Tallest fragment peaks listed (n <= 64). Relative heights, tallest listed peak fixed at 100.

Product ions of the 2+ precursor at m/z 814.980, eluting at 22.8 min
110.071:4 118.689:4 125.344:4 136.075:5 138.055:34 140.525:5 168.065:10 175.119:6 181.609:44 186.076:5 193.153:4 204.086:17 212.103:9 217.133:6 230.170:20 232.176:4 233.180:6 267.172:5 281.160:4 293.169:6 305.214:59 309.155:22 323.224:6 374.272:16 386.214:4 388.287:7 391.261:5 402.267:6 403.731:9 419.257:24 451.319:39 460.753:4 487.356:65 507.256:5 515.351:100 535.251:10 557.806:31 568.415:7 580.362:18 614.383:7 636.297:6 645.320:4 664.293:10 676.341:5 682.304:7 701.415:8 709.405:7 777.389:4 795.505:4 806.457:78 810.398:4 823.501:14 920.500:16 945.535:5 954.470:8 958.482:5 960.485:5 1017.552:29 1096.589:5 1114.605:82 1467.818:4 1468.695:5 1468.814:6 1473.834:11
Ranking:
1) [TMTpro]-PLPPNPEEK[TMTpro] (confident)
PTMs: a TMTpro tag on the N-terminus and a TMTpro tag on K9
Molecular formula: C62[13C]14H123N13[15N]4O21
Theoretical neutral mass: 1627.9431 Da
Matched intensity: 65%
Protein match: Serine/threonine-protein kinase PAK 1 (PAK1, Q13153)
Protein positions: 40-48
Observed mass: 1627.945 Da
Identified fragments: 212.10: PN internal | 305.21: cleaved tag | 309.16: PPN internal | 374.27: a1 | 402.27: b1 | 403.73: y4(2+) | 451.32: y1 | 460.75: y5(2+) | 487.36: a2 | 515.35: b2 | 535.25: PPNPE internal | 557.81: y7(2+) | 580.36: y2 | 664.29: PPNPEE internal | 709.41: y3 | 795.51: a5 | 806.46: y4 | 823.50: b5 | 920.50: y5 | 1017.55: y6 | 1096.59: y7-18 | 1114.61: y7

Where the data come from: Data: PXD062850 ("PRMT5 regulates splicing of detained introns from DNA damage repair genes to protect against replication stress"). Species sampled: Homo sapiens. Recorded for this sample: material: Merkel cell carcinoma cells. Protein digestion was performed with trypsin. Setup: Orbitrap Eclipse, HCD.